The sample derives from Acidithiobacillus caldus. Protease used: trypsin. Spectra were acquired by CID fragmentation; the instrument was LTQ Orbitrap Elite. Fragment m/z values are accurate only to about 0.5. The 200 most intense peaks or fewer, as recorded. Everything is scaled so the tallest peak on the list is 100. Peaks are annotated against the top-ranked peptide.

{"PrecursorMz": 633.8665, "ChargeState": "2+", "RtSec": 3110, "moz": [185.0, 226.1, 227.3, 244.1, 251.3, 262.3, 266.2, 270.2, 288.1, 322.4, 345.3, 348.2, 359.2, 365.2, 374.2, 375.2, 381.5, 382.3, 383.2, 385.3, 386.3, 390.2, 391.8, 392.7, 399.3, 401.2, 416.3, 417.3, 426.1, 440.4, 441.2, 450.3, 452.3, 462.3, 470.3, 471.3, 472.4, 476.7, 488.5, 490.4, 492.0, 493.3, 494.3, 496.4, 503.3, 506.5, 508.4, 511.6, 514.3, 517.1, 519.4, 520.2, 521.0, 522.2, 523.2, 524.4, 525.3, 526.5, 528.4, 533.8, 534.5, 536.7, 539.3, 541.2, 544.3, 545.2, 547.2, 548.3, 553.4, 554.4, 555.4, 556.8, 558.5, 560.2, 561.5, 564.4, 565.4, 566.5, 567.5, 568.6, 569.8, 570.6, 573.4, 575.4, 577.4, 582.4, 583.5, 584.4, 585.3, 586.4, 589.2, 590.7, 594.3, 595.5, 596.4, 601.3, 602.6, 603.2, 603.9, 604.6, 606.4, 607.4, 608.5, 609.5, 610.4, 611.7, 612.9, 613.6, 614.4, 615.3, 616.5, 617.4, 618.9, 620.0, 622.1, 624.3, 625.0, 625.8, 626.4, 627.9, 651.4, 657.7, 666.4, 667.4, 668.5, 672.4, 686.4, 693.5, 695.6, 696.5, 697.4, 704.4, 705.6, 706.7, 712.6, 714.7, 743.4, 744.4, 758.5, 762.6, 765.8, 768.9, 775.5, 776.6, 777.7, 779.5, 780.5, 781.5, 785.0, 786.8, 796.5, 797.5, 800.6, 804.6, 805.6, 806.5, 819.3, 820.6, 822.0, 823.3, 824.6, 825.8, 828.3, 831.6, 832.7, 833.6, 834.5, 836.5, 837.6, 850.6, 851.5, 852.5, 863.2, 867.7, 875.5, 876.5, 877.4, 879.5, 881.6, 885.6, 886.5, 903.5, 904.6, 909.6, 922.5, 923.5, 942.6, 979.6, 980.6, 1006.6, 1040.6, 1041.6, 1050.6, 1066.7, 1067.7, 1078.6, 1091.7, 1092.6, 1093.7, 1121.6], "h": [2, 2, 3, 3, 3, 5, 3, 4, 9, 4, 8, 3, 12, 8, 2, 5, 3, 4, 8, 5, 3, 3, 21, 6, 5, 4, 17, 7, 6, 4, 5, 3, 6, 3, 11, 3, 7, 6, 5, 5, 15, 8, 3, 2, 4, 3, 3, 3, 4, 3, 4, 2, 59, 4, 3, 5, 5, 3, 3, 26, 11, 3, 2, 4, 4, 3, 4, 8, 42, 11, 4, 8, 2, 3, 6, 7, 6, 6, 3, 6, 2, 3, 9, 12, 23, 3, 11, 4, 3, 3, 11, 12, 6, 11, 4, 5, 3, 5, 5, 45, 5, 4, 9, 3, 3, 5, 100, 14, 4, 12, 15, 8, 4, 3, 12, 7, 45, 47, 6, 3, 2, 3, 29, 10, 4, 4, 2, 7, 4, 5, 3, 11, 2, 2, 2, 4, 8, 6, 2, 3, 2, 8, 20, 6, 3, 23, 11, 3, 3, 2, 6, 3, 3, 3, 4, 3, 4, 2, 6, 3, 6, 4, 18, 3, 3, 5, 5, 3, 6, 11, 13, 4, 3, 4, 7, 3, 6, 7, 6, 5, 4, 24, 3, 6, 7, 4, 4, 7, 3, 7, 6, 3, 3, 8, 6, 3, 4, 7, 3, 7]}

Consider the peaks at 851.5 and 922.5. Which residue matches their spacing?
Observed difference: 71.0. Matching residue: alanine (A). Residue mass: 71.0.

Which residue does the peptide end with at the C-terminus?
R = arginine.

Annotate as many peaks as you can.
345.3 (y3), 416.3 (y4), 553.4 (y5), 666.4 (y6), 779.5 (y7), 850.6 (y8), 1066.7 (y10), 533.8 (y10++), 601.3 (b6), 851.5 (b8), 922.5 (b9), 1092.6 (b11), 470.3 (b5-H2O), 696.5 (b7-H2O), 573.4 (a6), 288.1 (b3 or y2), 625.0 (p-H2O++), 625.8 (p-NH3++), 471.3 (b5-H2O 13C), 554.4 (y5 13C), 667.4 (y6 13C), 697.4 (b7-H2O 13C), 780.5 (y7 13C), 852.5 (b8 13C), 923.5 (b9 13C), 1067.7 (y10 13C), 1093.7 (b11 13C)

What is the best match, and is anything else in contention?
SLSEALLHAGLR - high, 99%